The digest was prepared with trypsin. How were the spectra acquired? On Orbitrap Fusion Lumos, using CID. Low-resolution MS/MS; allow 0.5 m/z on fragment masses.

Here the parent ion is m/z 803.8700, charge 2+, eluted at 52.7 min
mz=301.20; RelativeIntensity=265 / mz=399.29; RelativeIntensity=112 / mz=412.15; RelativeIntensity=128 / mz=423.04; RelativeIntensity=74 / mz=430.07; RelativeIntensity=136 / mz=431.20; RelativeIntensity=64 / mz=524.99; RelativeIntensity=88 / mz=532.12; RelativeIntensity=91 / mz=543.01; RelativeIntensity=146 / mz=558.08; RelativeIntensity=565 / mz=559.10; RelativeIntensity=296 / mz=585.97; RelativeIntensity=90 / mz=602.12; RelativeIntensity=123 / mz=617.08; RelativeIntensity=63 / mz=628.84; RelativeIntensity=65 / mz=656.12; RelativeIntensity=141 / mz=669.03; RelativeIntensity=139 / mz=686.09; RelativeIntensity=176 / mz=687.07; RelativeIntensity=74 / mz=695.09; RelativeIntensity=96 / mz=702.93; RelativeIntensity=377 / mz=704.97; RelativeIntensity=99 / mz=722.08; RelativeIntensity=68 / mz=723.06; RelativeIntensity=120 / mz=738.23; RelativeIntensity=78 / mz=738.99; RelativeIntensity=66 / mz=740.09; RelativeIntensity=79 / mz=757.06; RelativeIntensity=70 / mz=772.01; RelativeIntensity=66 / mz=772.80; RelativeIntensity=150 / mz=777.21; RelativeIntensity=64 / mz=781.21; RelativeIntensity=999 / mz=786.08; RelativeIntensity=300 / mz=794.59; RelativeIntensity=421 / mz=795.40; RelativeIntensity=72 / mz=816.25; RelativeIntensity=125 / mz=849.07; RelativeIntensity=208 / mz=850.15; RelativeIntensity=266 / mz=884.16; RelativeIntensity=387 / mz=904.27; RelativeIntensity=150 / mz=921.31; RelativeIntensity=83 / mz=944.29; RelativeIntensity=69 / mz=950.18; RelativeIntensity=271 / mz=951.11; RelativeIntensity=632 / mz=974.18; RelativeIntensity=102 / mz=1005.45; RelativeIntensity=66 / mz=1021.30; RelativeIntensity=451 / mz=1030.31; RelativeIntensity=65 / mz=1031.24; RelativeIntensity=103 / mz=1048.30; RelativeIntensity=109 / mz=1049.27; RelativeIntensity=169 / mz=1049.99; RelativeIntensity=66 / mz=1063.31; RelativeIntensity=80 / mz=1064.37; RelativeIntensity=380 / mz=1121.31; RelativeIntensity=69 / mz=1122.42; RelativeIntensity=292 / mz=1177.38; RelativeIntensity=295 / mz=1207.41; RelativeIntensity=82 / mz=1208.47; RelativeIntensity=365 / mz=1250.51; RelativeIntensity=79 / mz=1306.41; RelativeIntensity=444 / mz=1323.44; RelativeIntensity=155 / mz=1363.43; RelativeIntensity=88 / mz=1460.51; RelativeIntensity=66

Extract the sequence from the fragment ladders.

A neutral mass of 1605.725 Da follows from the precursor at m/z 803.8700 with charge 2+.

y-ion ladder, read starting at the C-terminus, from H2O plus a proton (19.018):
y? 301.20: +282.18 = unidentified residues
y? 430.07: +128.87 = E
y? 543.01: +112.94 = L/I
y? 656.12: +113.11 = L/I
y? 884.16: +228.04 = C(+125.05)
y? 1021.30: +137.14 = H
y? 1122.42: +101.12 = T
y? 1250.51: +128.09 = K/Q
Going from the last y ion to the whole peptide (MH+): 356.22 = a mass that would fit C(+125.05) + K/Q

For the b series, read from the N-terminus and start from a proton (1.007):
b? 585.97: +584.96 = unidentified residues
b? 723.06: +137.09 = H
b? 951.11: +228.05 = C(+125.05)
b? 1064.37: +113.26 = L/I
b? 1177.38: +113.01 = L/I
b? 1306.41: +129.03 = E
b? 1363.43: +57.02 = G
b? 1460.51: +97.08 = P
The whole peptide (MH+ - H2O) lies 128.21 above the last b ion, matching K/Q

Result: <gap 356.22>(K/Q)THC(nem)LLEGP(K/Q), incomplete where a mass is shown. Any L could be I.

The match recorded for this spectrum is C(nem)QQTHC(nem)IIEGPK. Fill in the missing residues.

- C(nem)Q: calculated 356.115, observed 356.22
Calculated mass 1605.728 Da; observed 1605.725 Da.

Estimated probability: 99%
Fragment assignments: 301.20: y3, 412.15: y4-H2O, 430.07: y4, 524.99: y5-H2O, 543.01: y5, 558.08: a4, 585.97: b4, 656.12: y6, 695.09: a5, 704.97: b5-H2O, 723.06: b5, 794.59: prec-H2O++, 884.16: y7, 951.11: b6, 1021.30: y8, 1064.37: b7, 1122.42: y9, 1177.38: b8, 1250.51: y10, 1306.41: b9, 1363.43: b10, 1460.51: b11